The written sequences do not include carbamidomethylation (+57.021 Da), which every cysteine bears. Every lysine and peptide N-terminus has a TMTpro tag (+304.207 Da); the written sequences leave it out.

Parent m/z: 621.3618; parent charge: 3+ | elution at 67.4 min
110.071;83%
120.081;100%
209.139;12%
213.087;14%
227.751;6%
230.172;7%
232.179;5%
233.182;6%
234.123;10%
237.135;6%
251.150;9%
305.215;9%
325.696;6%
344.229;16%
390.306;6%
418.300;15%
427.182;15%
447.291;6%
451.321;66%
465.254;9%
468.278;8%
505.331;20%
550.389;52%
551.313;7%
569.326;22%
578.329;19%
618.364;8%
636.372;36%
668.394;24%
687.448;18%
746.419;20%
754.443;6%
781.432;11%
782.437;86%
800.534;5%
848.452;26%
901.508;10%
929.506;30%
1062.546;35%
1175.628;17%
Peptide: ISMPDVDLHVK, 99%
Theoretical neutral mass: 1861.0629 Da
Mass error: +0.4 ppm
Share of listed intensity explained: 57%
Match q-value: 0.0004
Organism: Homo sapiens
Neutral mass: 1861.064 Da
Stretches of unproven order: P4-D5, V6-D7
Ions assigned: 451.321 -> y(1), 550.389 -> y(2), 687.448 -> y(3), 344.229 -> y(3)++, 800.534 -> y(4), 418.300 -> b(1), 505.331 -> b(2), 636.372 -> b(3), 848.452 -> b(5), 1062.546 -> b(7), 1175.628 -> b(8), 618.364 -> b(3)-H2O, 929.506 -> b(6)-H2O, 390.306 -> a(1), 209.139 -> HV-CO internal, 213.087 -> PD internal, 237.135 -> HV internal, 251.150 -> LH internal, 427.182 -> PDVD internal, 110.071 -> imm H, 305.215 -> cleaved tag

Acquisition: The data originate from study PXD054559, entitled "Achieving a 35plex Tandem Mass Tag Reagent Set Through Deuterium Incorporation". The sample analysed here came from Homo sapiens. The sample: material: cells. The proteins had been digested by trypsin. Fragmentation method: HCD.